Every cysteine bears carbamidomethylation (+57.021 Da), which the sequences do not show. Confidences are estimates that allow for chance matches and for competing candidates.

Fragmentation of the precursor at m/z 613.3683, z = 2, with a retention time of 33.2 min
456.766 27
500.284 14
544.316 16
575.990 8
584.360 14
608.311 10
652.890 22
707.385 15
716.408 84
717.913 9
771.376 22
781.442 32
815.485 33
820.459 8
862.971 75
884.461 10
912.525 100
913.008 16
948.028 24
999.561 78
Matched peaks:
456.766: y(8)^2
500.284: y(9)^2
544.316: y(4)
716.408: y(6)
815.485: y(7)
912.525: y(8)
999.561: y(9)
Top candidate: LLSPVTAQLQR
Confidence: secure, 99%
Modified residues: none; Intensity explained: 57%; Backbone bonds with an ion: 5 of 10; Neutral mass: 1224.722 Da; Order not shown by the fragments: T6-A7, Q8-R11

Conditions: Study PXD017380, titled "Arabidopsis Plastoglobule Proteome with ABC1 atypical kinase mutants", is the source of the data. organism=Arabidopsis thaliana. Sample conditions: strain: Col-0; time: 2.5 weeks growth; medium: soil, 16 hour photoperiod. Protein digestion was performed with trypsin. Instrument: Q Exactive.